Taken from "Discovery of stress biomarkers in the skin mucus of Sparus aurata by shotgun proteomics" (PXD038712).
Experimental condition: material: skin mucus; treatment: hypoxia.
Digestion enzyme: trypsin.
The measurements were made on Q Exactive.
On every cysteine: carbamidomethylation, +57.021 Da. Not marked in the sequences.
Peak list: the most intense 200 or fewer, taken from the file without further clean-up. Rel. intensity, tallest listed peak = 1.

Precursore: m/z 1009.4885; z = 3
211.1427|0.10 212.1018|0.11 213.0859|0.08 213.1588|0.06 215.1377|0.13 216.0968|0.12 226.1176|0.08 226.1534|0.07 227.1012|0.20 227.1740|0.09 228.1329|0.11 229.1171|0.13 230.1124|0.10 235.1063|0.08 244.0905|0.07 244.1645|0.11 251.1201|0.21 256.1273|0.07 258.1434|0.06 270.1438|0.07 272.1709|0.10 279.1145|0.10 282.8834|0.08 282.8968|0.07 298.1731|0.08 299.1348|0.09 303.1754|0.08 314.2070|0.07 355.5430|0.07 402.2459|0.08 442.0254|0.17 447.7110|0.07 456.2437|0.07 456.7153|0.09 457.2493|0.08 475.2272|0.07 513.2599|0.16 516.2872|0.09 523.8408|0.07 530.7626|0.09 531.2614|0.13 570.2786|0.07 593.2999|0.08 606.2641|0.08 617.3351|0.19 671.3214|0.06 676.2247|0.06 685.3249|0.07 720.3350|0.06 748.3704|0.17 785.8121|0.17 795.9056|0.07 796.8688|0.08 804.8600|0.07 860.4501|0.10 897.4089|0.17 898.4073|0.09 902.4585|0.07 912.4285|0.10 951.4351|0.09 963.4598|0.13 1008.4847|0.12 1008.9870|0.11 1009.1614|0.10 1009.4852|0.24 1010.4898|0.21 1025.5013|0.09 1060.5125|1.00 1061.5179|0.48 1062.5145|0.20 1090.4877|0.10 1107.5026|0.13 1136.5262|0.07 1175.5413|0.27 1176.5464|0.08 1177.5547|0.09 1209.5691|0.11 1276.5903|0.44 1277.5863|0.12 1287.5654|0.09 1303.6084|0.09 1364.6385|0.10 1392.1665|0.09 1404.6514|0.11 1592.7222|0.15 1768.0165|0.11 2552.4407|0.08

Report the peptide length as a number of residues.
A total of 27 residues.

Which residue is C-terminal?
Arginine, i.e. R.

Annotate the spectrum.
a2 (251.1201), b2 (279.1145), y2 (303.1754), internal-ILS (314.2070), y3 (402.2459), y4 (516.2872), y9 2+ (530.7626), internal-PETLE (570.2786), b5 (606.2641), y5 (617.3351), internal-PETLET (671.3214), y6 (748.3704), y14 2+ (796.8688), y8 (963.4598), parent 3+ (1009.4852), y9 (1060.5125), y9 iso1 (1061.5179), y9 iso2 (1062.5145), b10 (1107.5026), y10 (1175.5413), y10 iso1 (1176.5464), y10 iso2 (1177.5547), y11 (1276.5903), y11 iso1 (1277.5863), b12-H2O (1303.6084), y12 (1404.6514), y14 (1592.7222)

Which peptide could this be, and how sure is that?
MFPETLETGTTILSTQTDPSQMTNVQR
Probability: 99%

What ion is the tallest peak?
Assignment for m/z 1060.5125: y9, i.e. the last 9 residues (PSQMTNVQR), charge 1+.

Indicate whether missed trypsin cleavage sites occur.
Count: 0.

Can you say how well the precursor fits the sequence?
The calculated m/z is 1009.4864, so the error is +2.1 ppm.

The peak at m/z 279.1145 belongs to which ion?
The peak at m/z 279.1145 is assigned to b2, which represents the first 2 residues (MF), charge 1+.